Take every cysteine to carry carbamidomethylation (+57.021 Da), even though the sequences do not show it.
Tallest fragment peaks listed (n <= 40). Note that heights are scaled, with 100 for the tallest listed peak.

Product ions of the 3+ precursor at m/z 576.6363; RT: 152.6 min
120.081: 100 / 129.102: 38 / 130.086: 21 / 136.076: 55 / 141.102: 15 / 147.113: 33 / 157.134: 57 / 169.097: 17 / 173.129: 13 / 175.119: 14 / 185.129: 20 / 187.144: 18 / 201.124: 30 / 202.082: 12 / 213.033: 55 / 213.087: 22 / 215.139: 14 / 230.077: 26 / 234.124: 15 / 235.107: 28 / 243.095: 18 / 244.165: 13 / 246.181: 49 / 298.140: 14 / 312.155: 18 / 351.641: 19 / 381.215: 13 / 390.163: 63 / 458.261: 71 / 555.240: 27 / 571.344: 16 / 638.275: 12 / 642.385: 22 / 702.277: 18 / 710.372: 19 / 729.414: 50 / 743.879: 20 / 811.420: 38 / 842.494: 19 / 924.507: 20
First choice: ALPAEEQM(+15.99)ISALPDVK, probability 0.99
Elemental formula: C75H126N18O26S
Intensity explained: 41%
Bond coverage: 8 of 15
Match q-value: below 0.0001
From protein: Protein phosphatase 1G (ppm1g, F1QJE5)
Species: Danio rerio
What each peak is: 147.11: y1 +K; 246.18: y2 +V; 458.26: y4 +PD; 571.34: y5 +L; 642.39: y6 +A; 729.41: y7 +S; 842.49: y8 +I; 185.13: b2 +AL; 129.10: y1-H2O; 130.09: y1-NH3; 157.13: a2; 298.14: internal-PAE; 312.16: internal-PDV; 555.24: internal-PAEEQ; 702.28: internal-PAEEQM(+15.99)
Probable second peptide in the scan: NDLTSELSFK [z=2] - 230.08: b2; 381.22: y3; 710.37: y6; 811.42: y7; 924.51: y8

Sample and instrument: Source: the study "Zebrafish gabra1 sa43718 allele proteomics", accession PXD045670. The sample comes from Danio rerio. Recorded for this sample: material: whole brain homogenate. Proteolytic enzyme: trypsin. For these measurements the instrument was Q Exactive.